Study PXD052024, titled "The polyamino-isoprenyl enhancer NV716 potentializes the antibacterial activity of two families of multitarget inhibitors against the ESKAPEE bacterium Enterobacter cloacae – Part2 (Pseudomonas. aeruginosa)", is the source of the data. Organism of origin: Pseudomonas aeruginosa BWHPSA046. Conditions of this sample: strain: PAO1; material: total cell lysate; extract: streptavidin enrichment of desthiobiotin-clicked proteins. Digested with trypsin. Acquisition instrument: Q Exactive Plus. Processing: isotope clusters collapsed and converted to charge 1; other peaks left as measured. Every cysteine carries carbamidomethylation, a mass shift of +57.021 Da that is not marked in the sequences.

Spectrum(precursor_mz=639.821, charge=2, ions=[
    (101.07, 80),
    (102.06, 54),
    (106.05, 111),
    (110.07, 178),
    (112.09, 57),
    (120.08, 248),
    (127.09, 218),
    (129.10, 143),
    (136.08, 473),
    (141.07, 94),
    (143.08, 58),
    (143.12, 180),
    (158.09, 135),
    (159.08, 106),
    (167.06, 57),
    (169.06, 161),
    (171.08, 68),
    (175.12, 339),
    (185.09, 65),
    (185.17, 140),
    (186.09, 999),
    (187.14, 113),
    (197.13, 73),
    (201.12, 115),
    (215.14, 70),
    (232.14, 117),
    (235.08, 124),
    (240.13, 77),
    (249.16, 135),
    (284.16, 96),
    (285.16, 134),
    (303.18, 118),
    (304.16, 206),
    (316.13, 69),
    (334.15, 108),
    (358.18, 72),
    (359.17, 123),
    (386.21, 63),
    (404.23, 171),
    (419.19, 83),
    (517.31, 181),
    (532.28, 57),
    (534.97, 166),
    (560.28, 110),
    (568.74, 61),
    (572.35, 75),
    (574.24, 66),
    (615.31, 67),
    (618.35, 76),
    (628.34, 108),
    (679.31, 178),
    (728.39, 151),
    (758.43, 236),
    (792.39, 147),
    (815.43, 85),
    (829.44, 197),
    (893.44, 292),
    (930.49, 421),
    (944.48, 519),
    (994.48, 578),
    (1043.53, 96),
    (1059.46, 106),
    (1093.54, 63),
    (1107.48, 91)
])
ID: ANVTTLM[+15.9949]LDER
Confidence: high, 99%
Theoretical neutral mass: 1277.6286 Da
Share of listed intensity explained: 42%
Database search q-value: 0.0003
Measured neutral mass: 1277.627 Da
Peak assignments: 175.12 [y1+], 304.16 [y2+], 419.19 [y3+], 532.28 [y4+], 679.31 [y5+], 792.39 [y6+], 893.44 [y7+], 994.48 [y8+], 1093.54 [y9+], 186.09 [b2+], 285.16 [b3+], 386.21 [b4+], 728.39 [y6-CH4SO+], 829.44 [y7-CH4SO+], 930.49 [y8-CH4SO+], 169.06 [b2-NH3+], 158.09 [a2+], 102.06 [imm(E)], 112.09 [imm(R-NH3)]